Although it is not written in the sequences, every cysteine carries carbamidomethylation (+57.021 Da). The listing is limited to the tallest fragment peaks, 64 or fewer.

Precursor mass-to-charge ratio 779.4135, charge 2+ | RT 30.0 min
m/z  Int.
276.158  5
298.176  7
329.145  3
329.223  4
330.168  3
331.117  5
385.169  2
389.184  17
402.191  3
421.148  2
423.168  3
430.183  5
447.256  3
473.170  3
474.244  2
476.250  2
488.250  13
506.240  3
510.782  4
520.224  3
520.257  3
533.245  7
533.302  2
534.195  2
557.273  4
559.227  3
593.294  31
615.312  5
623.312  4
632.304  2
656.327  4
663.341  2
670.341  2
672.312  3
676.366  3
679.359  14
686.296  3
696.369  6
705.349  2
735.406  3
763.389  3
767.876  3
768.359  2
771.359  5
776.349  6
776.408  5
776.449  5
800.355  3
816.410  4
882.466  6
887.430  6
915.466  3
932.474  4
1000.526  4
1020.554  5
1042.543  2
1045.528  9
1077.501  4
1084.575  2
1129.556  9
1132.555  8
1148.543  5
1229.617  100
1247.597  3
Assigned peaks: y11 at 1229.617, y12^2+ at 679.359, y9 at 1045.528, y10 at 1132.555, y6 at 696.369, y8 at 882.466, y11^2+ at 615.312, b3 at 329.223, b7 at 763.389, b6 at 676.366, a7 at 735.406, int. KPSY at 476.250, y5 at 533.302
Best match: SLKPSYSVYSSALR
Confidence: 99%
Competing matches: n/a
Bond coverage: 8 of 13
Precursor neutral mass: 1556.812 Da
Order not fixed by the main ion series: S1-L2, S10-R14

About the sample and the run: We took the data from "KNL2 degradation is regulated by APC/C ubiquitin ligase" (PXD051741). Species sampled: Arabidopsis thaliana. Digested with trypsin. The peptides were measured on maXis.